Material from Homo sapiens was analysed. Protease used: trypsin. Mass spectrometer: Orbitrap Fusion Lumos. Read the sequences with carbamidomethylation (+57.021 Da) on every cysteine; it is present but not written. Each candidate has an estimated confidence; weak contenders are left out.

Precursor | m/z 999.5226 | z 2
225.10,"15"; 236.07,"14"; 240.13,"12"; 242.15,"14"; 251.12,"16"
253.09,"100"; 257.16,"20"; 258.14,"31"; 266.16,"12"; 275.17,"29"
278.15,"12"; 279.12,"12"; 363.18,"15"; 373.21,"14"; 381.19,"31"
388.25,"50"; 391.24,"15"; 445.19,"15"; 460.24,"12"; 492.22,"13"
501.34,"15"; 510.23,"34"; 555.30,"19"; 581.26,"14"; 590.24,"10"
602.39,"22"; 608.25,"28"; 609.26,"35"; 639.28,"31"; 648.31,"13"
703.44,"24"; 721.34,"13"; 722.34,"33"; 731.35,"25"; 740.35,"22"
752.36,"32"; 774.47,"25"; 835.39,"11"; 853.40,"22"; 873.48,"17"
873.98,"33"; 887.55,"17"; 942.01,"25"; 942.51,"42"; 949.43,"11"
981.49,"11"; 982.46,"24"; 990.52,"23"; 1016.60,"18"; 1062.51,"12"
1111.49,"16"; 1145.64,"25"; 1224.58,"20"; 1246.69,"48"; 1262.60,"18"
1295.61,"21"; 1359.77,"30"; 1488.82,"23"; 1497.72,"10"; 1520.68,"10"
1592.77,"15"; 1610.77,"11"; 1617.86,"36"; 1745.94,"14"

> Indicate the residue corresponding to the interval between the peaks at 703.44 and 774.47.
They sit 71.03 apart, and that matches alanine (A) (residue mass 71.04).

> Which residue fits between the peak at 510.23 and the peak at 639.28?
The interval measures 129.05 and matches glutamate (E), residue mass 129.04.

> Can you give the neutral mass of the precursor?
First m/z − 1.00728, then × 2: 1997.031 Da.

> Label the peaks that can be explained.
b2 253.09
y3 388.25
y11 1246.69
y16 2+ 13C 942.51
y14 1617.86
b4 510.23
y15 2+ 13C 873.98
b6 752.36
b5 639.28
y2-NH3 258.14
b3 381.19
y12 1359.77
y2 275.17
y10 1145.64
y7 774.47
y16 2+ 942.01
y6 703.44
p-H2O 2+ 990.52
y13 1488.82
b7 853.40
b13-H2O 2+ 740.35
y5 602.39
b11 1295.61
y2-H2O 257.16
b10 1224.58
y9 1016.60
y8 887.55
y15 2+ 873.48
b9 1111.49
b14-H2O 1592.77
y4 501.34
a2 225.10
b3-H2O 363.18
y15 1745.94
internal LQ 242.15
b11 2+ 648.31
b4-H2O 492.22
internal HK 266.16
b7-H2O 835.39
b14 1610.77

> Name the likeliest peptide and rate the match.
1. DHKEELTEELATTILQK (99%)

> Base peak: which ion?
At m/z 253.09 the ion is b2, which denotes the first 2 residues (DH), charge 1+.

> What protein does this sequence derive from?
Rab effector MyRIP (MYRIP, Q8NFW9), residues 227 to 243.

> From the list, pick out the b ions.
b2, b3, b4, b5, b6, b7, b9, b10, b11 and b14.

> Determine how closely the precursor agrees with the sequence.
Taking 999.5231 as the calculated m/z, the error equals -0.5 ppm.